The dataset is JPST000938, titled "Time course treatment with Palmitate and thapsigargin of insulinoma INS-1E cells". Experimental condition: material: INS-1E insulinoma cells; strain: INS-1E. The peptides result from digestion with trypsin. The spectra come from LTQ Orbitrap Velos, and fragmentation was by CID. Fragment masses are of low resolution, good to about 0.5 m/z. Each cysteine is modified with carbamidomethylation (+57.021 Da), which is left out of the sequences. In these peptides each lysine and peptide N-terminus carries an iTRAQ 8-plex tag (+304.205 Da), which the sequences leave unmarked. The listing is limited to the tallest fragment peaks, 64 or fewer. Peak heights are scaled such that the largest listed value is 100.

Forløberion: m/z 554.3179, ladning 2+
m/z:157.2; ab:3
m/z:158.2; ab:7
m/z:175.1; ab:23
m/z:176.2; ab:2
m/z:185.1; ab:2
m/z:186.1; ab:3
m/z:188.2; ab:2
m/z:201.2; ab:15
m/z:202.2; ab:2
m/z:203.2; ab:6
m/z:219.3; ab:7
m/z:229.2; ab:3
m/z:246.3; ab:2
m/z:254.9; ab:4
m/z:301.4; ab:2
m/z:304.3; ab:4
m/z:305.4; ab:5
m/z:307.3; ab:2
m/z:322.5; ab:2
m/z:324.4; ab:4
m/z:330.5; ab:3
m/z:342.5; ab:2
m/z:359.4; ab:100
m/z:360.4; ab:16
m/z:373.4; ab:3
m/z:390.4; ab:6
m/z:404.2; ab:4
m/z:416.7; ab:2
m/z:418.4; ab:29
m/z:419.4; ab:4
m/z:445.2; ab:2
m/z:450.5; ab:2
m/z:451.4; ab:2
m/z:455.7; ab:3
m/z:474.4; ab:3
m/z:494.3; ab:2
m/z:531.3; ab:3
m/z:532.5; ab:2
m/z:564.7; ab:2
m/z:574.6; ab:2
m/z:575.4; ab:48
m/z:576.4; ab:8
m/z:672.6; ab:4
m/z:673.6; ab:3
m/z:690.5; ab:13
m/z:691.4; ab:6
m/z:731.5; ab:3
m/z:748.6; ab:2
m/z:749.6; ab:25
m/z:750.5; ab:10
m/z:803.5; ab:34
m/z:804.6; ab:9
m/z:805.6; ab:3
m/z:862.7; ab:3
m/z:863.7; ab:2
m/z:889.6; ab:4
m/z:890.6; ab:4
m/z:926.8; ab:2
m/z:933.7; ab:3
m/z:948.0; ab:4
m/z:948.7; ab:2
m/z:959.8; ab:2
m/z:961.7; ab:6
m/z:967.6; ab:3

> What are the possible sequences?
LDTDLAR 99%

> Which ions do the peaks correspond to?
y3 (359.4) | y5 (575.4) | b1 (418.4) | b4 (749.6) | y1 (175.1) | y3 iso1 (360.4) | y6 (690.5) | b4 iso1 (750.5) | y5 iso1 (576.4) | y1-NH3 (158.2) | a1 (390.4) | y6 iso1 (691.4) | b1 iso1 (419.4) | b4-H2O (731.5) | b6 (933.7) | y4 (474.4) | y1-H2O (157.2) | b5 (862.7) | y2 (246.3)

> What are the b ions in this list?
b1, b4, b5 and b6.

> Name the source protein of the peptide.
Inhibitor of growth protein (Ing4, A0A8J8YN55, Rattus norvegicus), residues 100 to 106.